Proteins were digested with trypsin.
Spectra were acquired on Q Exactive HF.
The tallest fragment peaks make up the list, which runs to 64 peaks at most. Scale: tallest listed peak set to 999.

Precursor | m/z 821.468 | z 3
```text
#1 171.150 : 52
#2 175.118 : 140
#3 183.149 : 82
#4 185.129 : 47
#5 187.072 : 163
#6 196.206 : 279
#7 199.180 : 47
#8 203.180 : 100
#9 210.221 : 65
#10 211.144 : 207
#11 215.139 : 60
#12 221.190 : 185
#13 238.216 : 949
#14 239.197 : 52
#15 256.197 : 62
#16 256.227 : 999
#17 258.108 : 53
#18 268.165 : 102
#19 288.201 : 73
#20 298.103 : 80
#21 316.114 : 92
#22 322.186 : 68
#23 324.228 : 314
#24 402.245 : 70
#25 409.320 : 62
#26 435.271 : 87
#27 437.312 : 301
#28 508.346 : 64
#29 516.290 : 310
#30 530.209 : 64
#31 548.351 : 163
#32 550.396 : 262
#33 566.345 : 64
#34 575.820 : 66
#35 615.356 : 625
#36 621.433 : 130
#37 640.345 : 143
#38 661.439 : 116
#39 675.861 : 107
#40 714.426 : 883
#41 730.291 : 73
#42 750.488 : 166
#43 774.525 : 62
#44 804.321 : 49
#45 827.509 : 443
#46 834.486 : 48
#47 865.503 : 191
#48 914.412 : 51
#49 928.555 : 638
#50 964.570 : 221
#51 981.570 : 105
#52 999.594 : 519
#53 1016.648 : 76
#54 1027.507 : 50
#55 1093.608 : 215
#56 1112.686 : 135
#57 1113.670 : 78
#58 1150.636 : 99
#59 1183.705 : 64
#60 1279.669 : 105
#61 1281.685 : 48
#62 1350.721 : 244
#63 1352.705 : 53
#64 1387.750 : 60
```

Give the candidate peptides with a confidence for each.
PLLIIAEDVEGEALATLVVNNIR
P(correct): 0.99

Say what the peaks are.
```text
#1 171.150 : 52 unknown
#2 175.118 : 140 y1
#3 183.149 : 82 a2
#4 185.129 : 47 internal IA
#5 187.072 : 163 internal EG
#6 196.206 : 279 unknown
#7 199.180 : 47 unknown
#8 203.180 : 100 unknown
#9 210.221 : 65 unknown
#10 211.144 : 207 b2
#11 215.139 : 60 internal TL
#12 221.190 : 185 unknown
#13 238.216 : 949 unknown
#14 239.197 : 52 unknown
#15 256.197 : 62 unknown
#16 256.227 : 999 unknown
#17 258.108 : 53 internal GEA
#18 268.165 : 102 unknown
#19 288.201 : 73 y2
#20 298.103 : 80 internal AED-H2O
#21 316.114 : 92 internal AED
#22 322.186 : 68 unknown
#23 324.228 : 314 b3
#24 402.245 : 70 y3
#25 409.320 : 62 a4
#26 435.271 : 87 unknown
#27 437.312 : 301 b4
#28 508.346 : 64 unknown
#29 516.290 : 310 y4
#30 530.209 : 64 unknown
#31 548.351 : 163 unknown
#32 550.396 : 262 b5
#33 566.345 : 64 unknown
#34 575.820 : 66 unknown
#35 615.356 : 625 y5
#36 621.433 : 130 b6
#37 640.345 : 143 unknown
#38 661.439 : 116 unknown
#39 675.861 : 107 unknown
#40 714.426 : 883 y6
#41 730.291 : 73 unknown
#42 750.488 : 166 unknown
#43 774.525 : 62 unknown
#44 804.321 : 49 unknown
#45 827.509 : 443 y7
#46 834.486 : 48 unknown
#47 865.503 : 191 b8
#48 914.412 : 51 unknown
#49 928.555 : 638 y8
#50 964.570 : 221 b9
#51 981.570 : 105 unknown
#52 999.594 : 519 y9
#53 1016.648 : 76 unknown
#54 1027.507 : 50 unknown
#55 1093.608 : 215 b10
#56 1112.686 : 135 y10
#57 1113.670 : 78 unknown
#58 1150.636 : 99 b11
#59 1183.705 : 64 y11
#60 1279.669 : 105 b12
#61 1281.685 : 48 unknown
#62 1350.721 : 244 b13
#63 1352.705 : 53 unknown
#64 1387.750 : 60 unknown
```

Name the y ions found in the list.
y1, y2, y3, y4, y5, y6, y7, y8, y9, y10 and y11.

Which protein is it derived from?
Chaperonin GroEL (groL, A0A2T5CXS4, Alcaligenes xylosoxydans), residues 246 to 268.